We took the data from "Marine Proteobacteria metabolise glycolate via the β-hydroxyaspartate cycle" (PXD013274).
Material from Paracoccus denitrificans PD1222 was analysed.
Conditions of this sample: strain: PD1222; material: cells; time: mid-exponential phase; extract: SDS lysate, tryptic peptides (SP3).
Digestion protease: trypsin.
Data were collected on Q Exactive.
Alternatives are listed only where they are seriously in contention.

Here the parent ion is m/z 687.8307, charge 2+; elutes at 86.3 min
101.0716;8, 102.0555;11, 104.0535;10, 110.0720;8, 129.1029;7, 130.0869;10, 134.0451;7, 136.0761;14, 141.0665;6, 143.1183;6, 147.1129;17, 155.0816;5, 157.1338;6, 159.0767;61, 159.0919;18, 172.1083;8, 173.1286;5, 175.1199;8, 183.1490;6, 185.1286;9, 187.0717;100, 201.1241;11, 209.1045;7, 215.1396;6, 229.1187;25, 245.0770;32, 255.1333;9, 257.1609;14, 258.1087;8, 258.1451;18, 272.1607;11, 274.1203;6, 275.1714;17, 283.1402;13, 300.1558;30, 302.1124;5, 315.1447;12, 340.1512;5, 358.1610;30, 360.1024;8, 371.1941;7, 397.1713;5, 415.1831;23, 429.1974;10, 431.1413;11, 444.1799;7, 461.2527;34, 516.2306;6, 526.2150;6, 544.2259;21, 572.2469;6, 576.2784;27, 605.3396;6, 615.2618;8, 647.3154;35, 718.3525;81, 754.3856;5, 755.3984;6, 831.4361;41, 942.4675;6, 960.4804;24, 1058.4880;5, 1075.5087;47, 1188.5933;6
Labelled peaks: {"101.0716": "imm. Q", "102.0555": "imm. E", "129.1029": "y1-H2O", "130.0869": "y1-NH3", "147.1129": "y1", "157.1338": "int AL-CO", "159.0767": "a2", "159.0919": "imm. W", "185.1286": "int AL", "187.0717": "b2", "201.1241": "int LD-CO", "229.1187": "int LD", "245.0770": "int DE", "257.1609": "y2-H2O", "258.1087": "int AAD", "258.1451": "y2-NH3", "272.1607": "a3", "274.1203": "int DW-CO", "275.1714": "y2", "300.1558": "b3", "302.1124": "int DW", "315.1447": "int WQ", "340.1512": "int LDE-H2O", "358.1610": "int LDE", "371.1941": "int IAAD", "397.1713": "b4-H2O", "415.1831": "b4", "429.1974": "int ALDE", "461.2527": "y3", "516.2306": "a5", "526.2150": "b5-H2O", "544.2259": "b5", "576.2784": "y4", "647.3154": "y5", "718.3525": "y6", "831.4361": "y7", "942.4675": "y8-H2O", "960.4804": "y8", "1058.4880": "y9-NH3", "1075.5087": "y9", "1188.5933": "y10"}
Top candidate: DALDEIAADWQK (prob. 0.99)
Mods: none
Calculated mass: 1373.6463 Da
Precursor mass error: +0.4 ppm
Share of listed intensity explained: 83%
Bond coverage: 10 of 11
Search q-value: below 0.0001
Taxon: Paracoccus denitrificans
Observed mass: 1373.647 Da
Residues whose order the peaks leave open: D1-A2